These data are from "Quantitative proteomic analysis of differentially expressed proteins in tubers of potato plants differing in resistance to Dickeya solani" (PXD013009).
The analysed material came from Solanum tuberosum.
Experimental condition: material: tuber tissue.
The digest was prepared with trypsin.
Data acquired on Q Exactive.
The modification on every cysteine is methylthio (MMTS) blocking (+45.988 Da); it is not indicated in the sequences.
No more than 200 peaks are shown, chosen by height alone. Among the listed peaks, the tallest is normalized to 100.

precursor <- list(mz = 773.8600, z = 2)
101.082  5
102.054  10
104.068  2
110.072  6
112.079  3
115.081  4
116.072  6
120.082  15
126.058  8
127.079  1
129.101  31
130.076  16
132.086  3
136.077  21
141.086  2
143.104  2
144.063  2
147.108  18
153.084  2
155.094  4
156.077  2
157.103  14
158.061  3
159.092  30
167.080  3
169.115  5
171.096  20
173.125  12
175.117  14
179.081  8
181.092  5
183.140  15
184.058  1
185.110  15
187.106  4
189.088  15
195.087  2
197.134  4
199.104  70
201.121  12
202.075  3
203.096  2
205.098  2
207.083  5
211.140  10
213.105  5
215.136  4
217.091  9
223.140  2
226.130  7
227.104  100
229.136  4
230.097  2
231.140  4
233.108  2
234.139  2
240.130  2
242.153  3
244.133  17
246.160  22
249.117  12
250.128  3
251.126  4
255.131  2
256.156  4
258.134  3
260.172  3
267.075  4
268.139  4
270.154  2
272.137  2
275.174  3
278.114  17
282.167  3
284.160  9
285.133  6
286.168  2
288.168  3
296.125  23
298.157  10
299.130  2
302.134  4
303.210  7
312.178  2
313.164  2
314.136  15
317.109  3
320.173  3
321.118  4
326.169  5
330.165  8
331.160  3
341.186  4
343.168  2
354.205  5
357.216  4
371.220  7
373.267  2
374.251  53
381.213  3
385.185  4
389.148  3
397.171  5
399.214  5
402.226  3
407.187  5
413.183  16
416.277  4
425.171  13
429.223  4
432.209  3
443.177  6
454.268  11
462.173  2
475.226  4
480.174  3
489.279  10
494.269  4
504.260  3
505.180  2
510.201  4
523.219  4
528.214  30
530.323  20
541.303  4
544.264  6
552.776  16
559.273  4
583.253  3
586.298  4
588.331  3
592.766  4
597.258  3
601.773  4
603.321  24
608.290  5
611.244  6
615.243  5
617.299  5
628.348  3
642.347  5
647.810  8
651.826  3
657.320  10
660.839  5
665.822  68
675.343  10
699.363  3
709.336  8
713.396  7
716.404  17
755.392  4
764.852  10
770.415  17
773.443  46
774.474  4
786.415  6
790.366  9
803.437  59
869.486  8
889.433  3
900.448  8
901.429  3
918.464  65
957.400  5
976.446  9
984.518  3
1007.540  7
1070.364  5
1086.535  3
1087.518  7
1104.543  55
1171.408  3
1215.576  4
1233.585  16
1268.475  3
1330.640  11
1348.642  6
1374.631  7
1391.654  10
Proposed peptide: ESPEWDSLNDARK - 99%
Molecular formula: C65H99N19O25
Precursor mass error: -0.3 ppm
Intensity explained: 44%
Measured neutral mass: 1545.705 Da
Residues the ladder does not order: R12-K13
What each peak is: int PE = 227.10, y11^2 = 665.82, y8 = 918.46, y7 = 803.44, y9 = 1104.54, y3 = 374.25, y1-H2O = 129.10, imm. W = 159.09, y5 = 603.32, b3-H2O = 296.13, y6 = 716.40, y9^2 = 552.78, int PEW = 413.18, y10 = 1233.59, b3 = 314.14, a2 = 189.09, b4-H2O = 425.17, y11 = 1330.64, a1 = 102.05, y4 = 489.28, precursor-H2O^2 = 764.85, y12^2 = 709.34, y8-H2O = 900.45, y9-NH3 = 1087.52, y2 = 303.21, y9-NH3^2 = 544.26, b4 = 443.18, b5-H2O = 611.24, y7-NH3 = 786.42, int PEWDS = 615.24, y10^2 = 617.30, y10-H2O^2 = 608.29, y10-H2O = 1215.58, y5-NH3 = 586.30, y9-H2O = 1086.54, y8-NH3 = 901.43, int WDS = 389.15, y7^2 = 402.23